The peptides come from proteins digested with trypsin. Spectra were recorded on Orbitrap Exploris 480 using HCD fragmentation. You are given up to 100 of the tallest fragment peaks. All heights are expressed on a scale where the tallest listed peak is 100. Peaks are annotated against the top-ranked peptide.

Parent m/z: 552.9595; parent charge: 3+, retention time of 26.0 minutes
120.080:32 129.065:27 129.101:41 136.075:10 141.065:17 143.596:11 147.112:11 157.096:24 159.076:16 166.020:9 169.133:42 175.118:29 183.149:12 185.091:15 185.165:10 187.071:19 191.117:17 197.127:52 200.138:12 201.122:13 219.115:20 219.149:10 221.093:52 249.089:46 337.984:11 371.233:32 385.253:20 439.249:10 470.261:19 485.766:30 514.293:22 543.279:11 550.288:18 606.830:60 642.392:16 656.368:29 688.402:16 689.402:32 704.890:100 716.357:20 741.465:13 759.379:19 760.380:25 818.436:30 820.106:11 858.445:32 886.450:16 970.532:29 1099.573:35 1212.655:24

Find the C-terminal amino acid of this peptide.
Arginine (R)

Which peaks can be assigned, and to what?
159.076: internal EG-CO, 169.133: internal PV-CO, 175.118: y1, 185.091: b2-CH4SO, 187.071: internal EG, 197.127: internal PV, 221.093: a2, 249.089: b2, 371.233: y6++, 385.253: y3, 470.261: y13+++, 485.766: y9++, 514.293: y4, 550.288: y10++, 606.830: y11++, 642.392: y5, 656.368: y12++, 704.890: y13++, 741.465: y6, 970.532: y9, 1099.573: y10, 1212.655: y11

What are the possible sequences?
* M[+15.9949]TPVIEGGDVKEPLR 0.99